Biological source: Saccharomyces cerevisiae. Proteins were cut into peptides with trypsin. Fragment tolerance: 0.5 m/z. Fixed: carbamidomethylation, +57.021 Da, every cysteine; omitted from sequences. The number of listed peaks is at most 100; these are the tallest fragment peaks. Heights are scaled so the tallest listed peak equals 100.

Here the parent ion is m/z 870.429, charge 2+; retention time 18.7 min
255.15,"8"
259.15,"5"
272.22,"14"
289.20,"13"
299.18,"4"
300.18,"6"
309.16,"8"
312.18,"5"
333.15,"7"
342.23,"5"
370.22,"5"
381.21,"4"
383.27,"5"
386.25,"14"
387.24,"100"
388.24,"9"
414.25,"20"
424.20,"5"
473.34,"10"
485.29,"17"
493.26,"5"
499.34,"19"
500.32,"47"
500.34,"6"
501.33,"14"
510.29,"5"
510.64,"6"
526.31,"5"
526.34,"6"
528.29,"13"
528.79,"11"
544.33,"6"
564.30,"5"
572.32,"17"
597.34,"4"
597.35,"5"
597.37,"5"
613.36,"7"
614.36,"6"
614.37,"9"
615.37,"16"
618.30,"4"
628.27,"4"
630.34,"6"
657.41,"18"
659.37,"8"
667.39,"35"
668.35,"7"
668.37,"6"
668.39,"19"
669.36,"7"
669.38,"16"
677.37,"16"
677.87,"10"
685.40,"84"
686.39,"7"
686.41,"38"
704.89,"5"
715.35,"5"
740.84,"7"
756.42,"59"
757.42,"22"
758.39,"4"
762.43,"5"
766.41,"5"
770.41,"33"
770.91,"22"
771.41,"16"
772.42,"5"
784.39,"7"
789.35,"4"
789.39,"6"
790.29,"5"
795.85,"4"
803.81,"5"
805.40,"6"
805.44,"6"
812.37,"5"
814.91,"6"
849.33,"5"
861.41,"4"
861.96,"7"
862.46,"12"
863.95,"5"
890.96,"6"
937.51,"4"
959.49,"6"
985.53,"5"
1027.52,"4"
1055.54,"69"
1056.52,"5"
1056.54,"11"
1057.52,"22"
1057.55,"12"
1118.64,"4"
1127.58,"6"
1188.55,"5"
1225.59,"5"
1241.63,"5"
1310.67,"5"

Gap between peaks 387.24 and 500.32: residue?
The interval measures 113.08 and matches leucine or isoleucine (L/I), residue mass 113.08.

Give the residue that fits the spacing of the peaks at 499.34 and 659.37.
Spacing 160.03 -> cysteine (C) with carbamidomethylation, residue mass 160.03.

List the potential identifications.
SIWINAPSDPCPLGGR (99%)

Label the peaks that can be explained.
b(3) (387.24), b(6) (685.40), y(10) (1055.54), y(7) (756.42), b(4) (500.32), b(6)-H2O (667.39), y(14)(2+) (770.41), y(7) 13C (757.42), y(5) (499.34), a(6) (657.41), y(13)(2+) (677.37), y(3)-NH3 (272.22), y(3) (289.20), y(10)(2+) (528.29), b(3) 13C (388.24), b(5) (614.37), y(6) (659.37), b(6) 13C (686.39), b(11) (1241.63), y(10) 13C (1056.52), a(12) (1310.67), b(5)-NH3 (597.35)

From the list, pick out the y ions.
y3, y5, y6, y7, y10, y13 and y14.

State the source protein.
NPC intracellular sterol transporter 1-related protein 1 (NCR1, Q12200), residues 915 to 930.